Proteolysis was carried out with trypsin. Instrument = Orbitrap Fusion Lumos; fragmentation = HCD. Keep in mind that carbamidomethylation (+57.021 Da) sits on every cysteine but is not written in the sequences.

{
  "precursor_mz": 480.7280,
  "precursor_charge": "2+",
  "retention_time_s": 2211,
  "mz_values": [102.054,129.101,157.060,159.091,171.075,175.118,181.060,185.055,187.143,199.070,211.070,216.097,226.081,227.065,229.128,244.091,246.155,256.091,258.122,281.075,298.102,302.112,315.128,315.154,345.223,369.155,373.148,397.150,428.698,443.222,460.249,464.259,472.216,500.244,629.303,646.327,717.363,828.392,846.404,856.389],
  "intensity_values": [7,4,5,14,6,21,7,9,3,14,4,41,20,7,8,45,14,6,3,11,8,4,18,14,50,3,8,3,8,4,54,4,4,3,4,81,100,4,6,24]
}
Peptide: NEAWDVAR (confidence 0.99)
Mods: none; Molecular formula: C41H61N13O14; Calculated monoisotopic mass: 959.4461 Da; Precursor error: -4.8 ppm; Explained intensity: 83%; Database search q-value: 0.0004; Neutral mass: 959.441 Da; Residues the ladder does not order: none
Fragment matches:
175.118: y1
246.155: y2
345.223: y3
460.249: y4
646.327: y5
717.363: y6
846.404: y7
244.091: b2
315.128: b3
229.128: y2-NH3
443.222: y4-NH3
629.303: y5-NH3
315.154: y5-NH3 2+
828.392: y7-H2O
226.081: b2-H2O
227.065: b2-NH3
298.102: b3-NH3
216.097: a2
472.216: parent-NH3 2+
258.122: internal AW
302.112: internal WD
373.148: internal AWD
102.054: immonium E
159.091: immonium W